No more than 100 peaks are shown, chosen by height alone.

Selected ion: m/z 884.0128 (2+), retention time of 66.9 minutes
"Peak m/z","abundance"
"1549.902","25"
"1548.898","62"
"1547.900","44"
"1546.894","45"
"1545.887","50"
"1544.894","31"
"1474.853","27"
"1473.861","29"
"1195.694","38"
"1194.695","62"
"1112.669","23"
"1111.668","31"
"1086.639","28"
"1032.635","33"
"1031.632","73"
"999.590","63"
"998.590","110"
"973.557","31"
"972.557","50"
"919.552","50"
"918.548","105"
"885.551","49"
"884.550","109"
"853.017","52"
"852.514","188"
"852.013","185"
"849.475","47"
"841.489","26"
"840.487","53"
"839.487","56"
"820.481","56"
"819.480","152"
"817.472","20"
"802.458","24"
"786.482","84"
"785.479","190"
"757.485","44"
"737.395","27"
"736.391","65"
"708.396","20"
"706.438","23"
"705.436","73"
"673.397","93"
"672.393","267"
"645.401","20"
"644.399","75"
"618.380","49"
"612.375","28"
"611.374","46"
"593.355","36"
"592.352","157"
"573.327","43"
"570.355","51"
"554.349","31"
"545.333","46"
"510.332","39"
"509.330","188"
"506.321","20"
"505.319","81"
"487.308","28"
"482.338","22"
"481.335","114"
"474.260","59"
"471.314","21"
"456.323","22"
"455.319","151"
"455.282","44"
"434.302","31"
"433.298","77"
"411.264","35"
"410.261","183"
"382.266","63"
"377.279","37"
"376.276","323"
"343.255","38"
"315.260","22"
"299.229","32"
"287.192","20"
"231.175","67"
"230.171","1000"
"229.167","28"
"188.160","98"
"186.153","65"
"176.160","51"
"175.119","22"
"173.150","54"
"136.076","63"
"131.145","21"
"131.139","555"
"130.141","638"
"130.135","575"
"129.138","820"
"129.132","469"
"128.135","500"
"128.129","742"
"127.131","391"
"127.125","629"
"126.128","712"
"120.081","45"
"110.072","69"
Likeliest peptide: (tmt)-PM(ox)VYLVNLSEK(tmt) (confidence 95%)
Error: +3.2 ppm; Matched intensity: 85%; Bonds covered: 9 of 10; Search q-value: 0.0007; Protein match: Obg-like ATPase 1 (Ola1, Q9CZ30); Protein positions: 224-234; Precursor neutral mass: 1766.011 Da; Order taken from the database: P1-M2
Explained peaks: intact tag (230.171) | reporter (129.138) | reporter (128.129) | reporter (126.128) | reporter (130.141) | reporter (127.125) | reporter (130.135) | reporter (131.139) | reporter (128.135) | reporter (129.132) | reporter (127.131) | y1 (376.276) | b4-CH4SO (672.393) | b5-CH4SO (785.479) | prec-CH4SO(2+)+i (852.514) | b3-CH4SO (509.330) | prec-CH4SO(2+) (852.013) | b2-CH4SO (410.261) | y3 (592.352) | y5 (819.480) | b7-CH4SO (998.590) | b6-CH4SO (884.550) | y6 (918.548) | b4-CH4SO+i (673.397) | b5-CH4SO+i (786.482) | y2 (505.319) | y7 (1031.632) | y4 (705.436) | intact tag+i (231.175) | b4 (736.391) | b7-CH4SO+i (999.590) | imm. Y (136.076) | y8 (1194.695) | b2 (474.260) | y5+i (820.481) | prec-CH4SO(2+)+2i (853.017) | y6+i (919.552) | b6-CH4SO+i (885.551) | b5 (849.475) | a3 (545.333) | b3 (573.327) | b3-CH4SO+i (510.332) | y8+i (1195.694) | y1+i (377.279) | y3+i (593.355) | b2-CH4SO+i (411.264) | y7+i (1032.635) | a1 (299.229) | b8-CH4SO (1111.668) | y2-H2O (487.308) | b4+i (737.395) | y5-NH3 (802.458) | b8-CH4SO+i (1112.669) | y4+i (706.438) | reporter (131.145) | y2+i (506.321) | a4 (708.396)

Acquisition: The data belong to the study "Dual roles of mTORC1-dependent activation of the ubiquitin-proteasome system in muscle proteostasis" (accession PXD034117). Derived from Mus musculus. Sample details: material: skeletal muscle. Digested with trypsin. Spectra from Q Exactive HF.